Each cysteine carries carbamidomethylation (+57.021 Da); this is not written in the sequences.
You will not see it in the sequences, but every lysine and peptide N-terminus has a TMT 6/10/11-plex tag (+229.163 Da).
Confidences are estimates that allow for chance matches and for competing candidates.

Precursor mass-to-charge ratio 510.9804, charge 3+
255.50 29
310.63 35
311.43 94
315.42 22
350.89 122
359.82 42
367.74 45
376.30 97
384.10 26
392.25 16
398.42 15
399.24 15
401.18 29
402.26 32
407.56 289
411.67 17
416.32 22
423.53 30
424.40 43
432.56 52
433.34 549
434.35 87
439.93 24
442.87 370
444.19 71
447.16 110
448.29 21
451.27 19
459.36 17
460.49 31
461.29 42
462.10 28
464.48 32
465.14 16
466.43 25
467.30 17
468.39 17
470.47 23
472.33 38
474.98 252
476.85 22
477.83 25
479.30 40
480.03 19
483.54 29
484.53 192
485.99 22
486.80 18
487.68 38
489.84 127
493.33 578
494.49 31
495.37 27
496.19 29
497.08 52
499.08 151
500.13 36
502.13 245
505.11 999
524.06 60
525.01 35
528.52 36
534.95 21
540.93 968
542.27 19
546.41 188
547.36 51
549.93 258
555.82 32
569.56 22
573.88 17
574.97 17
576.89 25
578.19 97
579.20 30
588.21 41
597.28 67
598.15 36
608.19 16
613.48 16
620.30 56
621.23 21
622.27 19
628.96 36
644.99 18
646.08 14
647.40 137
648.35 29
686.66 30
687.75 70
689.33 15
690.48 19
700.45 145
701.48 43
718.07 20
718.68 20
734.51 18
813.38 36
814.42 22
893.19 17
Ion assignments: {"precursor-H2O 3+": 505.11, "b8-H2O 2+": 540.93, "b7 2+": 493.33, "y2": 433.34, "b6 2+": 442.87, "b8 2+": 549.93, "b7-H2O 2+": 484.53, "y3": 546.41, "y4": 647.40, "b9 2+": 578.19, "y1": 376.30, "y2 M+1": 434.35, "y3 M+1": 547.36, "y5 2+": 367.74, "y4 M+1": 648.35, "y2-NH3": 416.32, "y5": 734.51}
Putative IDs: {"TPLQQSTLGK": "98%"}
Formula: C62[13C]8H121N15[15N]2O20 | Theoretical neutral mass: 1529.9183 Da | Precursor mass error: +0.7 ppm | Bond coverage: 5 of 9 | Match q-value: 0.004 | From protein: Nucleosome-remodeling factor subunit BPTF (BPTF, Q12830) | Organism: Homo sapiens | Measured neutral mass: 1529.919 Da

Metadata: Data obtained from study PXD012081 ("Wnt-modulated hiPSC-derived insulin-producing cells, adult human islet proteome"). Taxonomy: Homo sapiens. Sample details: run type: fraction series; material: hiPSC-derived pancreatic endocrine cells and adult pancreatic islets (mixed in TMT pool); extract: basic pH reversed-phase peptide fraction. The proteins underwent trypsin digestion. Instrument: Orbitrap Fusion, CID. MS2 resolution: low (0.5 m/z tolerance).